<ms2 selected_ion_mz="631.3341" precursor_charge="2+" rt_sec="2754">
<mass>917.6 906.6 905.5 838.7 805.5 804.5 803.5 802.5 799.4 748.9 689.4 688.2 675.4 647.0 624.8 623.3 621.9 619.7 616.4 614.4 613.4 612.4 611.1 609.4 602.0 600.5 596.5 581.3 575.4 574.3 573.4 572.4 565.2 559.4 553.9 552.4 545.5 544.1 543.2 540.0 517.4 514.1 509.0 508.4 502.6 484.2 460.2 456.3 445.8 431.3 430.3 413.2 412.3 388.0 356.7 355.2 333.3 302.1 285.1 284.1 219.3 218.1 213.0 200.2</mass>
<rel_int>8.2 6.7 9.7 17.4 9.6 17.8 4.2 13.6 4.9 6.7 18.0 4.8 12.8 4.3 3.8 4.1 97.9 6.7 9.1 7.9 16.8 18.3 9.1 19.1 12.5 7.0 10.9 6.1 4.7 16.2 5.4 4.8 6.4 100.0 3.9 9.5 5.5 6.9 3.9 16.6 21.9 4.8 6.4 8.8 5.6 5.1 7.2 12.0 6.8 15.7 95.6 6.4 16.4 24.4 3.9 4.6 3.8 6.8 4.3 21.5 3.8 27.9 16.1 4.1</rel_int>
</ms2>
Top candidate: TGWDLDTLRGK [confident, 99%]
Mods: none | Elemental formula: C55H88N16O18 | Calculated mass: 1260.6463 Da | Precursor error: +5.9 ppm | Matched intensity: 23% | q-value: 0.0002 | Protein match: Sugar kinase (BAE27_08375, A0A1E7YYU3) | Protein positions: 204-214 | Protein's organism: Acidithiobacillus caldus | Order taken from the database: T1-G2, T7-K11
Peak annotations: y5+ (574.3) | y6+ (689.4) | y7+ (802.5) | y8+ (917.6) | y9++ (552.4) | b4+ (460.2) | b5+ (573.4) | b6+ (688.2) | y4-NH3+ (456.3) | precursor-H2O++ (621.9) | y5+ iso1 (575.4) | y7+ iso1 (803.5)

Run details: Sample source (organism): Acidithiobacillus caldus. Reference proteome of the acidophilic sulfur-oxidising bacterium Acidithiobacillus caldus grown axenically in continuous culture, part of a biomining project studying planktonic and biofilm cells of single and mixed acidophile cultures on chalcopyrite. Recorded for this sample: strain: DSM 8584; genome: GCF_000175575.2; setting: axenic continuous culture, 38 °C; medium: Mackintosh basal salt medium with 5 mM potassium tetrathionate, pH 2.0. The proteins were cleaved with trypsin. Mass spectrometer LTQ Orbitrap Elite, fragmentation CID. Low-resolution MS/MS; allow 0.5 m/z on fragment masses.